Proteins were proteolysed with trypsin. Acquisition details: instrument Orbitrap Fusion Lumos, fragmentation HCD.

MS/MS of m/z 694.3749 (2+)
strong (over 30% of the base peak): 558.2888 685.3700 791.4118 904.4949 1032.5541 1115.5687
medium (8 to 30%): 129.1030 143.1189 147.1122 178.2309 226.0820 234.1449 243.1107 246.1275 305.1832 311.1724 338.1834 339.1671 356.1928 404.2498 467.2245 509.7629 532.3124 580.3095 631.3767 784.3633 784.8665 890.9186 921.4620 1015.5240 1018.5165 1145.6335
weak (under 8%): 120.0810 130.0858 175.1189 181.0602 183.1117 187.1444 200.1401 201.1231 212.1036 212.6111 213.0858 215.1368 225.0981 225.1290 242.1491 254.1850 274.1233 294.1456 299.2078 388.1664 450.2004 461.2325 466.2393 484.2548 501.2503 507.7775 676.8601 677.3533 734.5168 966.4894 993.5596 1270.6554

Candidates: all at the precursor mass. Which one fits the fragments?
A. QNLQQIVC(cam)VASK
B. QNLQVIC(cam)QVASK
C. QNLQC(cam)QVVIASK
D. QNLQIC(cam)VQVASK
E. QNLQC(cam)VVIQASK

The answer is QNLQIC(cam)VQVASK, option D. The b and y ion matches total 10 for A, 11 for B, 9 for C, 13 for D and 9 for E.

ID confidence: 0.99
Marked peaks: 129.10 y1-18; 130.09 y1-17; 147.11 y1; 225.10 b2-18; 226.08 b2-17; 234.14 y2; 242.15 LQ internal; 243.11 b2; 246.13 IC(cam)-28 internal; 274.12 IC(cam) internal; 305.18 y3; 338.18 b3-18; 339.17 b3-17; 356.19 b3; 388.17 C(cam)VQ internal; 404.25 y4; 466.24 b4-18; 467.22 b4-17; 484.25 b4; 501.25 QIC(cam)V internal; 507.78 y9-18^2; 532.31 y5; 580.31 b5-17; 631.38 y6; 685.37 parent-18^2; 791.41 y7; 904.49 y8; 966.49 b8-18; 1015.52 y9-17; 1032.55 y9; 1145.63 y10